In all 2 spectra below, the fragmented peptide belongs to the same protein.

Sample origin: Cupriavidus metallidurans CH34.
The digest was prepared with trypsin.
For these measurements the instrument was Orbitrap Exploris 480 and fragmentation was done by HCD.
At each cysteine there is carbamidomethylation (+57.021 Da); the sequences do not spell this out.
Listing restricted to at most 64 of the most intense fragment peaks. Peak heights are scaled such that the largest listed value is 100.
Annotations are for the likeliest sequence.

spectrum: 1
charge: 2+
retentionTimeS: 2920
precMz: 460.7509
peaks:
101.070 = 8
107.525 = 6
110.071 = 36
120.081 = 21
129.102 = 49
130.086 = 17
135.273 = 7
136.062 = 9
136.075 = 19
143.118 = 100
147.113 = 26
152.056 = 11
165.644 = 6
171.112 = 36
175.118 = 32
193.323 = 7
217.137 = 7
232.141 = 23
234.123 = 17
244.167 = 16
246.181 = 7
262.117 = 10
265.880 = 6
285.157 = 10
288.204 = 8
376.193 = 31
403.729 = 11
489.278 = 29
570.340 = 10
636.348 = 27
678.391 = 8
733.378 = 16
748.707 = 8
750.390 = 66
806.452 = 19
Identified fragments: 120.081 (imm F) | 143.118 (a2) | 171.112 (b2) | 175.118 (y1) | 234.123 (internal-NF-CO) | 262.117 (internal-NF) | 285.157 (b3) | 376.193 (y3) | 489.278 (y4) | 636.348 (y5) | 750.390 (y6)
Best match: AVNFLSNR
Probability correct: 99%
Competing matches: none in contention

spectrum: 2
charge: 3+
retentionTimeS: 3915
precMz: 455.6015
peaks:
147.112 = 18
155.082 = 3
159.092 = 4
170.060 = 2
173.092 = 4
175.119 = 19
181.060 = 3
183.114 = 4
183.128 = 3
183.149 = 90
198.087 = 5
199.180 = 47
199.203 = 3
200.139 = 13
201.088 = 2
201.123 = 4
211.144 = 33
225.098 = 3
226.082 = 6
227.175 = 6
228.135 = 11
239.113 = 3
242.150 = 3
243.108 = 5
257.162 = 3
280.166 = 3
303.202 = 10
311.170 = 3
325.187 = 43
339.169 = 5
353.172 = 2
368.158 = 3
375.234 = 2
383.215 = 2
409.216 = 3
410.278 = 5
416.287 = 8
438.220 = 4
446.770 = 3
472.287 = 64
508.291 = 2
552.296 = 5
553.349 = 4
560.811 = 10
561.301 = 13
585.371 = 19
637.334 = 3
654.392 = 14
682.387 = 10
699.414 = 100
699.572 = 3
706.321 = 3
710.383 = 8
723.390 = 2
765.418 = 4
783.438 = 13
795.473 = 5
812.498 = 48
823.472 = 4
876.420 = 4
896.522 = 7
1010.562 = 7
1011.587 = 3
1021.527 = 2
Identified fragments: 147.112 (y1) | 199.180 (a2) | 227.175 (b2) | 303.202 (y3) | 368.158 (internal-ETH) | 383.215 (y7-H2O^2) | 409.216 (internal-THLG) | 416.287 (y4) | 553.349 (y5) | 560.811 (y10-H2O^2) | 561.301 (y10-NH3^2) | 654.392 (y6) | 765.418 (y7-H2O) | 783.438 (y7) | 896.522 (y8) | 1010.562 (y9)
Best match: LIQNLETHLGVK
Probability correct: 99%
Competing matches: none in contention

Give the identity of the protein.
Transcriptional regulator, LysR family (Rmet_4869, Q1LDP5).

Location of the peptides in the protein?
LIQNLETHLGVK (36-47), AVNFLSNR (188-195).

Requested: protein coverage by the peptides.
Of 308 residues, they cover 20 (6%).